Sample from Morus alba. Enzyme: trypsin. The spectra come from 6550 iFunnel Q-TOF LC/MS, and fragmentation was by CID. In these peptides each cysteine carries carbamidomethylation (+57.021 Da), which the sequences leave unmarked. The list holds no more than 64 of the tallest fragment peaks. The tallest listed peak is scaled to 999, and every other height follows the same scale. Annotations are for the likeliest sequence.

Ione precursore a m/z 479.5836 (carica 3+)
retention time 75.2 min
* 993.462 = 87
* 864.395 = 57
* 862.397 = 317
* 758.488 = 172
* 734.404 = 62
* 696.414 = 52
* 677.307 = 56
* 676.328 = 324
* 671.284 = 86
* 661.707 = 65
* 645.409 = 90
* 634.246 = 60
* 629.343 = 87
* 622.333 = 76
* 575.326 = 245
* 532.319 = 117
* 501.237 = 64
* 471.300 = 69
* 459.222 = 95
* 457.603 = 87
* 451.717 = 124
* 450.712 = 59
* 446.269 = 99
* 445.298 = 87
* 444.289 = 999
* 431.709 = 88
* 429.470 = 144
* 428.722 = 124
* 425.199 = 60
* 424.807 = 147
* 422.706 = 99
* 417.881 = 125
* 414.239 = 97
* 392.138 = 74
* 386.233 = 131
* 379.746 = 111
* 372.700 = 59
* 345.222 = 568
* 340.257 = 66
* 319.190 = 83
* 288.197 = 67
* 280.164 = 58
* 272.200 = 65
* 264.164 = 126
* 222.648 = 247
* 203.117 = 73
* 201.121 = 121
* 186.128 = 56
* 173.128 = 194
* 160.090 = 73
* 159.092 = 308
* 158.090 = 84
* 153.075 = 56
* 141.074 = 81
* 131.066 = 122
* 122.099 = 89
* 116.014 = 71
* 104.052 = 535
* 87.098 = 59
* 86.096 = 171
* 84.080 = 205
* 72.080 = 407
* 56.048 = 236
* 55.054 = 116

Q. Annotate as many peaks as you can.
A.
| m/z | ion |
|---|---|
| 288.197 | y2 +IR |
| 345.222 | y3 +G |
| 444.289 | y4 +V |
| 222.648 | y4^2 |
| 575.326 | y5 +M |
| 158.090 | b3^2 +KGE |
| 414.239 | b4 +V |
| 676.328 | b6 +FD |
| 862.397 | b7 +W |
| 431.709 | b7^2 |
| 993.462 | b8 +M |
| 372.700 | y6-NH3^2 |
| 422.706 | b7-H2O^2 |
| 72.080 | Imm-V |
| 84.080 | Imm-K-NH3 |
| 86.096 | Imm-L/I |
| 104.052 | Imm-M |
| 159.092 | Imm-W |

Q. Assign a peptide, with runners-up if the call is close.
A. KGEVFDWMVGIR
Posterior probability: 0.99

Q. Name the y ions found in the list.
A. y2, y3, y4 and y5.

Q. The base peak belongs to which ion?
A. The peak at m/z 444.289 belongs to y4, i.e. the last 4 residues (VGIR), charge 1+.

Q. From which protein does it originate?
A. IAA-amino acid hydrolase ILR1-like 4 (L484_008120, W9QMT6, Morus notabilis), residues 45 to 56.